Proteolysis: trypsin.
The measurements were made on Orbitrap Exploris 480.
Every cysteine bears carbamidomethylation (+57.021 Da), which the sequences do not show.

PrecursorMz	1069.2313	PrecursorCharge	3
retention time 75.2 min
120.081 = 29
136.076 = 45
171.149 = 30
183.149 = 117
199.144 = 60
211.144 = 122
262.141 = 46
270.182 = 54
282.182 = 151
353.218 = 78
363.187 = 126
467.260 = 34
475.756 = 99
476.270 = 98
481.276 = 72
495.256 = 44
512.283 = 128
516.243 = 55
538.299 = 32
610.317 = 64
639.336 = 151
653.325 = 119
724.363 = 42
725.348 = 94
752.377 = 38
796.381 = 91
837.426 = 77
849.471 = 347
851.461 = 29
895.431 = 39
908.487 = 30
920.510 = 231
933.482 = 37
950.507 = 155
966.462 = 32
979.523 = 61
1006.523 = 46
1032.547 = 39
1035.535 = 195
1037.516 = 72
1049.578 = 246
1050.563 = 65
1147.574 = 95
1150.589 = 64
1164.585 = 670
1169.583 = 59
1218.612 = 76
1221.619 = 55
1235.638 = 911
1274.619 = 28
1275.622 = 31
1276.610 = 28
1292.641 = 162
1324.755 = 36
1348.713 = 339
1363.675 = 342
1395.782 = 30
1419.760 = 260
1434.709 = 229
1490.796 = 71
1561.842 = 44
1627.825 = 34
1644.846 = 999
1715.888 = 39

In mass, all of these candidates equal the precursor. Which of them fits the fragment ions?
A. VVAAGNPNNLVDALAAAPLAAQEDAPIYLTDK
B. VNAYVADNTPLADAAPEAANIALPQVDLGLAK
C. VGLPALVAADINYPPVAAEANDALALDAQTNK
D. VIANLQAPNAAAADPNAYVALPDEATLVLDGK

A, VVAAGNPNNLVDALAAAPLAAQEDAPIYLTDK.

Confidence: confident
Assignments:
1644.846 → y15
1235.638 → b13
849.471 → y7
1363.675 → y12
1348.713 → b14
1419.760 → b15
1049.578 → b11
920.510 → y8
1434.709 → y13
1035.535 → y9
1292.641 → y11
950.507 → b10
282.182 → int APL
639.336 → y5
512.283 → b6
363.187 → y3
211.144 → int PL
653.325 → int PNNLVD
183.149 → int PL-CO
476.270 → y4
1147.574 → b12-NH3
353.218 → int AAPL
837.426 → b9
1218.612 → b13-NH3
481.276 → int PLAAQ
1490.796 → b16
610.317 → int PLAAQE
199.144 → b2
270.182 → b3
262.141 → y2
136.076 → imm Y
495.256 → b6-NH3
1561.842 → b17
1715.888 → y16
1032.547 → b11-NH3
933.482 → b10-NH3
1627.825 → y15-NH3
538.299 → int PNNLV
1275.622 → y11-NH3
171.149 → a2
1274.619 → y11-H2O